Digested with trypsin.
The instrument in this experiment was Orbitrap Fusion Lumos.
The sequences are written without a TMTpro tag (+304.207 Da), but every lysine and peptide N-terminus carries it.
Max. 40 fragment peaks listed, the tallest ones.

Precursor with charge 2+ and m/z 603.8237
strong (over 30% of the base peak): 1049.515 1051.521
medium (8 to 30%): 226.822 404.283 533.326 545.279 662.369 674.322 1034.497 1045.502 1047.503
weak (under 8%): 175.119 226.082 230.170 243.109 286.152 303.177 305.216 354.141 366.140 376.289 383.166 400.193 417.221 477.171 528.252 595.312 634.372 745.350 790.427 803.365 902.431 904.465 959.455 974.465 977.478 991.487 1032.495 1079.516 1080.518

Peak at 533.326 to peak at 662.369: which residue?
Between the peaks lies a gap of 129.043, matching glutamate (E), for which the residue mass is 129.043.

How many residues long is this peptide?
It contains 7 residues.

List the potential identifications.
VEEQNQR (0.99)

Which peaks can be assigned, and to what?
y_1 175.119, y_2 303.177, y_3 417.221, y_4 545.279, y_5 674.322, y_6 803.365, b_1 404.283, b_2 533.326, b_3 662.369, b_4 790.427, b_5 904.465, y_2-NH3 286.152, y_3-NH3 400.193, y_4-NH3 528.252, a_1 376.289, a_3 634.372, prec-NH3²⁺ 595.312, tag ion 305.216

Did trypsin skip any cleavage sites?
Count: 0.